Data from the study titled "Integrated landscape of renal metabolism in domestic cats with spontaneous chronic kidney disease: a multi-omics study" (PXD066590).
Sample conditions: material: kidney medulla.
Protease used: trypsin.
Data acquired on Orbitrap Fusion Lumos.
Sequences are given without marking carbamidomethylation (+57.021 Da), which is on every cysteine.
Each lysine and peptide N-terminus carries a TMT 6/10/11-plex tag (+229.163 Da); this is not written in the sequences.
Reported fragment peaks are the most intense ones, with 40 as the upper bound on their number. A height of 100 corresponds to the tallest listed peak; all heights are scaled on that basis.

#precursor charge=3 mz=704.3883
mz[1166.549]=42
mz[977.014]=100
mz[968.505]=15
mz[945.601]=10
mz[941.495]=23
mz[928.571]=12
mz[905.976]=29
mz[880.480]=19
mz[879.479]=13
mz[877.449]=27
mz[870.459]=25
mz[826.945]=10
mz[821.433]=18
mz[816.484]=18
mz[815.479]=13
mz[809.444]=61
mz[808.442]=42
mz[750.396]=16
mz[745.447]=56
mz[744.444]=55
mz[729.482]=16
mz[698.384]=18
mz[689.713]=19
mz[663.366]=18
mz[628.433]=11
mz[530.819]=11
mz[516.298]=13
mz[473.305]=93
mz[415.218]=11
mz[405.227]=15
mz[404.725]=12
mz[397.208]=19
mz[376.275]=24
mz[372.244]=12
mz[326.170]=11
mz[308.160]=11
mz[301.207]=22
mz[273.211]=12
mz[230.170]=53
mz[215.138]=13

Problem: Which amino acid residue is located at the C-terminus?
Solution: K (lysine).

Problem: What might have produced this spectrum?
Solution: AASGFSATEDAQTLRK
Match probability: 99%

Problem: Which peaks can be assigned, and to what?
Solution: 215.138 is int(TL) | 230.170 is whole tag | 273.211 is a1+ | 301.207 is b1+ | 372.244 is b2+ | 376.275 is y1+ | 473.305 is y6++ | 516.298 is b4+ | 530.819 is y7++ | 628.433 is y3-NH3+ | 663.366 is b5+ | 698.384 is precursor-H2O+++ | 729.482 is y4-NH3+ | 750.396 is b6+ | 821.433 is b7+ | 826.945 is y13++ | 870.459 is y14++ | 905.976 is y15++ | 928.571 is y6-NH3+ | 945.601 is y6+ | 1166.549 is b10+